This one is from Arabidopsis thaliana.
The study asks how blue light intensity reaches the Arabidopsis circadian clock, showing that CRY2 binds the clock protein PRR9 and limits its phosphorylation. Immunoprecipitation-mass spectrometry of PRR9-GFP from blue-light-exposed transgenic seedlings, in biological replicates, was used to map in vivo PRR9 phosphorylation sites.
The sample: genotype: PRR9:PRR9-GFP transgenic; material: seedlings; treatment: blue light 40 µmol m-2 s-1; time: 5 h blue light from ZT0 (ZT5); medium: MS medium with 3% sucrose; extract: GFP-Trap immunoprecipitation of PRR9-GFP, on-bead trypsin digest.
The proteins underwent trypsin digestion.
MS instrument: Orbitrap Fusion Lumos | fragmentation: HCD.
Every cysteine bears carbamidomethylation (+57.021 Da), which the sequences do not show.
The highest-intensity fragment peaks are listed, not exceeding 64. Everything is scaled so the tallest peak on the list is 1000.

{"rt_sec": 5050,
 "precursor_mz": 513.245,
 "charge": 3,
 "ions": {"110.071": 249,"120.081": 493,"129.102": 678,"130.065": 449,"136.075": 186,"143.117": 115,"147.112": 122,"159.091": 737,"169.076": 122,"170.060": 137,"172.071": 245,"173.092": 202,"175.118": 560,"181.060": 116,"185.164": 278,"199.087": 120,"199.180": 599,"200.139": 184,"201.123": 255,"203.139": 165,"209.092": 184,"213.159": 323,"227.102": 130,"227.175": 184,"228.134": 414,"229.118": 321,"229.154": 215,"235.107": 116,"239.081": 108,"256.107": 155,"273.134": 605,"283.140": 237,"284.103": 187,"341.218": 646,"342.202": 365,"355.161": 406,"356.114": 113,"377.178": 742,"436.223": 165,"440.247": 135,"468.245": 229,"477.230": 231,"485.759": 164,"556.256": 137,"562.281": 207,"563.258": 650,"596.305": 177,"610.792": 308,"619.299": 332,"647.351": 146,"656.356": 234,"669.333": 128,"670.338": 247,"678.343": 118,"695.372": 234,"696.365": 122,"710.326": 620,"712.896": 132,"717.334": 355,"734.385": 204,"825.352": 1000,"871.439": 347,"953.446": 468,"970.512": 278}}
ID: NWNGLKDFWSDR (99%)
Theoretical neutral mass: 1536.7110 Da | Matched intensity: 38% | Bonds covered: 8 of 11
Labelled peaks:
- 825.35: y6+
- 377.18: y3+
- 159.09: imm W
- 563.26: y4+
- 710.33: y5+
- 273.13: a2+
- 175.12: y1+
- 120.08: imm F
- 953.45: y7+
- 619.30: y10++
- 610.79: y10-NH3++
- 477.23: y7++
- 562.28: y9++
- 284.10: b2-NH3+